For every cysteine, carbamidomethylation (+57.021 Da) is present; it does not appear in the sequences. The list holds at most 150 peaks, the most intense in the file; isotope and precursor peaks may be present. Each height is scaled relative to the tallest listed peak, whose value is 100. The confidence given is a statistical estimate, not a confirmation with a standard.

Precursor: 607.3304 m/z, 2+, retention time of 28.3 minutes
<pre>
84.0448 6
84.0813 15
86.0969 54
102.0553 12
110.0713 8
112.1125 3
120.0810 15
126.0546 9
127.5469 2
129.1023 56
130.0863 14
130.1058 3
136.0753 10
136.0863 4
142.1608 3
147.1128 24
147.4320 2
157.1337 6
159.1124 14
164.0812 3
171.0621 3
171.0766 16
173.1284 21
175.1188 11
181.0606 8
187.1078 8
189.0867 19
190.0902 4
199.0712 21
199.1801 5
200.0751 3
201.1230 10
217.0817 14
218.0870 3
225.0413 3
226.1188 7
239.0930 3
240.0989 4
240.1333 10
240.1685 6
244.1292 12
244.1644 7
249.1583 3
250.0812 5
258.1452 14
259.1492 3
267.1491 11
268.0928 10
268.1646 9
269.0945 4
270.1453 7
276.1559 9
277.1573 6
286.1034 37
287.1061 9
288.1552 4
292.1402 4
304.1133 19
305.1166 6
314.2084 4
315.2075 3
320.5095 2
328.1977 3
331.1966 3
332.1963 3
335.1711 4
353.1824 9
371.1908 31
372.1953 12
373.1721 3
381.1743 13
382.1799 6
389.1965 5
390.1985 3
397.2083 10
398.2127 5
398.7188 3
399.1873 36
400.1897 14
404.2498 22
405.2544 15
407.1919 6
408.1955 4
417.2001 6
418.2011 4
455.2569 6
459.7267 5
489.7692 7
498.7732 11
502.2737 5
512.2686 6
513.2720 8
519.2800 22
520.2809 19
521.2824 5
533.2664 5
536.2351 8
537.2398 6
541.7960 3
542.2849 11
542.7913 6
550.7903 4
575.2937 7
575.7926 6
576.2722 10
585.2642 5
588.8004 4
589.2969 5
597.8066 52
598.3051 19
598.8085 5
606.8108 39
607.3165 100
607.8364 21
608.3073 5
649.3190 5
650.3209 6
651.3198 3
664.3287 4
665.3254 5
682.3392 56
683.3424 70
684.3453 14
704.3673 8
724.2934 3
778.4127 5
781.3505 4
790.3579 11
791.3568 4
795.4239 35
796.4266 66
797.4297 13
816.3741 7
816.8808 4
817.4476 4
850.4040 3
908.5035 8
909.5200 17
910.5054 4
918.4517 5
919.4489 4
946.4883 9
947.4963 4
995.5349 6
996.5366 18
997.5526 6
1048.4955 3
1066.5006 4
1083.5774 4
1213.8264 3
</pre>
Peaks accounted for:
* 175.1188 = y1
* 576.2722 = y5
* 704.3673 = y6
* 817.4476 = y7
* 946.4883 = y8
* 268.1646 = b2
* 397.2083 = b3
* 910.5054 = b8
* 112.1125 = a1
* 240.1685 = a2
* 84.0448 = immonium E-H2O
* 84.0813 = immonium K-NH3
* 86.0969 = immonium L/I
* 102.0553 = immonium E
* 398.2127 = b3 13C
* 947.4963 = y8 13C
Interpretation: [+26.0157]-IQELKGSQER, long shot, 30%
Neutral mass: 1212.646 Da

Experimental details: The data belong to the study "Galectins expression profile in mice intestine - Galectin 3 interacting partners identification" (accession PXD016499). The sample was taken from Mus musculus. Sample details: strain: C57BL/6; material: jejunum enterocytes. Digestion was done with trypsin. Fragmentation technique: HCD.